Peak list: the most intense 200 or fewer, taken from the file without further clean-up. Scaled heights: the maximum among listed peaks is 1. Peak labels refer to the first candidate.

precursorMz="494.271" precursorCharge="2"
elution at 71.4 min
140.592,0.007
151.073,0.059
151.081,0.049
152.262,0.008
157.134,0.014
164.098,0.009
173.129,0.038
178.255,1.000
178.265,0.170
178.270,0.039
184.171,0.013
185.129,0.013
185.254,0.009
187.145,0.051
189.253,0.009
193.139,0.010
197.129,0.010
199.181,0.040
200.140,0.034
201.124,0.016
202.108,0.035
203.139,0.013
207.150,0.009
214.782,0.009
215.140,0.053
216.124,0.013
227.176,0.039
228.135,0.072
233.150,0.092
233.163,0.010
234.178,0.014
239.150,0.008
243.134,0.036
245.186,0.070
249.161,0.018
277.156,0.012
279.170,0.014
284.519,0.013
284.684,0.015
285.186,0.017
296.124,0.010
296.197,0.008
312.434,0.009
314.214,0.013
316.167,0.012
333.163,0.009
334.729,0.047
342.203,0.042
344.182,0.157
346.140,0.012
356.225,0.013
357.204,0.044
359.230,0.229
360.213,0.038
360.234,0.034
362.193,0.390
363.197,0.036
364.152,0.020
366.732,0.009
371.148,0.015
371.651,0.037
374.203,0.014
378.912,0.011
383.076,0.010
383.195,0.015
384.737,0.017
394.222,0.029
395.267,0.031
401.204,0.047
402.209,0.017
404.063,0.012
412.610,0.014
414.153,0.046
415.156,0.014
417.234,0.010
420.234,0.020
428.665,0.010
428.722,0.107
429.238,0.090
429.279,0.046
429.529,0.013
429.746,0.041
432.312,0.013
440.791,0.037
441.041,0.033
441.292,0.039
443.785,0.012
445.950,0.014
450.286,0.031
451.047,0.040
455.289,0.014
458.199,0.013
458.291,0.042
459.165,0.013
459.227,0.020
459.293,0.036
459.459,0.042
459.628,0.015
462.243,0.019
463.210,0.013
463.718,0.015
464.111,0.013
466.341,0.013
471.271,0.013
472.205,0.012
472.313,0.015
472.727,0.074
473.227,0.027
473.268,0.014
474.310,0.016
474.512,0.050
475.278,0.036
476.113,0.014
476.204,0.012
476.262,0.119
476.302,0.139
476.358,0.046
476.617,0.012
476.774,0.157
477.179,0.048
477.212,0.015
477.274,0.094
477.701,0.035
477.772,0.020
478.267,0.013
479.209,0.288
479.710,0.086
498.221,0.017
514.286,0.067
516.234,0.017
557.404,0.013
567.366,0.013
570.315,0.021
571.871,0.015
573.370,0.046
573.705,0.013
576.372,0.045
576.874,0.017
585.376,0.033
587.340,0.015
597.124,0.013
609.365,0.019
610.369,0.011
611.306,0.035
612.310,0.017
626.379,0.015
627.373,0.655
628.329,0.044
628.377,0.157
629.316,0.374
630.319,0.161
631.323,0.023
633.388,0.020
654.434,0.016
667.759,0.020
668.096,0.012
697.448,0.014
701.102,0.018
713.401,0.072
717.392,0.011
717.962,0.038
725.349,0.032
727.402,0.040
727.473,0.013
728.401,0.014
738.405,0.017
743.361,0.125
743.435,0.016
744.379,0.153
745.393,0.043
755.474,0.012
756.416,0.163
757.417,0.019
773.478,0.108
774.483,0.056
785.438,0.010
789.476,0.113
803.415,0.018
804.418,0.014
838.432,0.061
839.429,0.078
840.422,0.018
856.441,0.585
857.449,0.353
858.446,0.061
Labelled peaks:
856.441 → b_8
629.316 → b_6
857.449 → b_8 iso1
359.230 → y_3
630.319 → b_6 iso1
743.361 → b_7
245.186 → y_2
838.432 → b_8-H2O
858.446 → b_8 iso2
401.204 → b_4
342.203 → y_3-NH3
227.176 → y_2-H2O
611.306 → b_6-H2O
360.234 → y_3 iso1
725.349 → b_7-H2O
631.323 → b_6 iso2
570.315 → y_5-NH3
803.415 → y_7
516.234 → b_5
402.209 → b_4 iso1
612.310 → b_6-H2O iso1
498.221 → b_5-H2O
587.340 → y_5
383.195 → b_4-H2O
472.313 → y_4
804.418 → y_7 iso1
157.134 → a_2
455.289 → y_4-NH3
185.129 → b_2
472.205 → internal EDIN
Ranked matches:
#1 ALSEDINLI [firm, 99%]
Modifications: none | Chemical formula: C43H74N10O16 | Calculated monoisotopic mass: 986.5284 Da | Matched intensity: 25% | Bonds covered: 6 of 8 | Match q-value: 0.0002 | From protein: Signal recognition particle receptor subunit alpha (SRPRA, P08240) | Species: Homo sapiens | Observed mass: 986.527 Da | Residues the ladder does not order: A1-L2, S3-E4

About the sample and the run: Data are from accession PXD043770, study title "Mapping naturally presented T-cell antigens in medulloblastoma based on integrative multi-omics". Sample species: Homo sapiens. Sample details: material: brain tumor tissue; clinical group: medulloblastoma; extract: HLA class I immunoprecipitation (W6/32). Digestion: none; peptides measured without protease treatment. Fragmentation by CID; spectra measured on Orbitrap Fusion Lumos.